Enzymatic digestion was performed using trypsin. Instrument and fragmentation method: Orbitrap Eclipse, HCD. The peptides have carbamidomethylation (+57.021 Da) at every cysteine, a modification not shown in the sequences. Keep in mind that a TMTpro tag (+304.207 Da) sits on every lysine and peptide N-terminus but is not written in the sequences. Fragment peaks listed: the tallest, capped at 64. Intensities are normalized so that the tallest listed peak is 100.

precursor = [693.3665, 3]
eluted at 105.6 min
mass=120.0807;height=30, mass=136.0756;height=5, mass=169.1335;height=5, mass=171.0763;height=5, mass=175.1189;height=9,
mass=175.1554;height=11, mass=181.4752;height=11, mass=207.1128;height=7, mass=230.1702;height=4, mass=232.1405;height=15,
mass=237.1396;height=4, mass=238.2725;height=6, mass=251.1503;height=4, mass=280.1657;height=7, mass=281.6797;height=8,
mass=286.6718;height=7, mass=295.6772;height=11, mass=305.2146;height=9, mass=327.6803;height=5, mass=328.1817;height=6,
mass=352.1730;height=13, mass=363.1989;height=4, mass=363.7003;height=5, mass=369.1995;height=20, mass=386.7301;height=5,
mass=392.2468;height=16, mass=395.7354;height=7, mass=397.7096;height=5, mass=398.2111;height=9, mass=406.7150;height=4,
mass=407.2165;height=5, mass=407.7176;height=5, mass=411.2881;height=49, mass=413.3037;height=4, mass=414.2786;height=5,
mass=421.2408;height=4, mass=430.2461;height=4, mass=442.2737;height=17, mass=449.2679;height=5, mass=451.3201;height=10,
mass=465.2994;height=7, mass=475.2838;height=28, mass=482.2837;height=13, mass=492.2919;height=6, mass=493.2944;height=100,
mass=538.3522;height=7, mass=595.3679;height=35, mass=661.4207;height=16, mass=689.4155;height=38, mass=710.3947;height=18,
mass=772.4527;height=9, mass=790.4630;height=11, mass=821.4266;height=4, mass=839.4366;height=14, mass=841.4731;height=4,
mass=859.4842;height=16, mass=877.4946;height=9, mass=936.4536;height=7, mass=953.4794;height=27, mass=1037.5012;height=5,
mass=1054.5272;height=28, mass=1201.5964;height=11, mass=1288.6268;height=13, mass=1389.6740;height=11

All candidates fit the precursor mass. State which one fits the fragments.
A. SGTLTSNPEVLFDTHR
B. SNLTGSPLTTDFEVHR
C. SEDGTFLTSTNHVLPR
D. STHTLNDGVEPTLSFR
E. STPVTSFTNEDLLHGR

The answer is STPVTSFTNEDLLHGR, option E. The b and y ions that match come to 4 for A, 2 for B, 3 for C, 3 for D and 17 for E.

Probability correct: 0.99
Annotation: y1 (175.12) | y2 (232.14) | y3 (369.20) | y4 (482.28) | y5 (595.37) | y6 (710.39) | y7 (839.44) | y8 (953.48) | y9 (1054.53) | y10 (1201.60) | y11 (1288.63) | y12 (1389.67) | b1 (392.25) | b2 (493.29) | b4 (689.42) | b5 (790.46) | b6 (877.49) | y3-NH3 (352.17) | y7-H2O (821.43) | y8-NH3 (936.45) | y9-NH3 (1037.50) | b2-H2O (475.28) | b5-H2O (772.45) | b6-H2O (859.48) | a2 (465.30) | a4 (661.42) | int(LH) (251.15) | imm. F (120.08) | tag ion (305.21)